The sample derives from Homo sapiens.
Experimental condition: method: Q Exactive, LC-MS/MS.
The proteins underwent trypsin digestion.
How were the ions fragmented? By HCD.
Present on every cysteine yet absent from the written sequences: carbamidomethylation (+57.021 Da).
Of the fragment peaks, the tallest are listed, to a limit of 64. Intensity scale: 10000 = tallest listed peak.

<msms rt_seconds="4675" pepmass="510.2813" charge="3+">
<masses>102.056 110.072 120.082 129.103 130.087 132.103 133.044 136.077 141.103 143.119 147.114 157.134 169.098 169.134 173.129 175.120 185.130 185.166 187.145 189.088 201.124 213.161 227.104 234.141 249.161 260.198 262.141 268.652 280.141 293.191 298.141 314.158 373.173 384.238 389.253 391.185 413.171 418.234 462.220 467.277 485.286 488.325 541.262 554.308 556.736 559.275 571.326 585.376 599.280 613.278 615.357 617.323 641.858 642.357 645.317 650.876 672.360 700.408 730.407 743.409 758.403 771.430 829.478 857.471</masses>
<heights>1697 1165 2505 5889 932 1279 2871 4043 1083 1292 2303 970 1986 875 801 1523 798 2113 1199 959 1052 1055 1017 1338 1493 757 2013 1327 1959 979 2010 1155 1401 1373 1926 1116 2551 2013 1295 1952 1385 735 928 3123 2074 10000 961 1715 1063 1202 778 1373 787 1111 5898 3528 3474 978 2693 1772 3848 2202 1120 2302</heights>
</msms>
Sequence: RAGVTCIVLPAEN(deam)K
Confidence: high, 99%
Mods: deamidation on N13
Formula: C65H113N19O21S
Monoisotopic mass: 1527.8079 Da
Share of listed intensity explained: 55%
Cleavages seen: 10 of 13
Organism: Homo sapiens
Stretches of unproven order: R1-V4
Peak labels: 559.275 y5 | 645.317 b6 | 129.103 y1-H2O | 758.403 b7 | 672.360 y6 | 133.044 imm. C(cam) | 730.407 a7 | 413.171 int(PAEN(deam)) | 147.114 y1 | 857.471 b8 | 771.430 y7 | 262.141 y2 | 298.141 int(PAE) | 280.141 y5 2+ | 467.277 b5-H2O | 102.056 imm. E | 373.173 y3-H2O | 485.286 b5 | 384.238 b4 | 617.323 a6 | 234.141 b5-H2O 2+ | 462.220 y4 | 314.158 b6-H2O 2+ | 829.478 a8 | 391.185 y3 | 130.087 y1-NH3 | 541.262 y5-H2O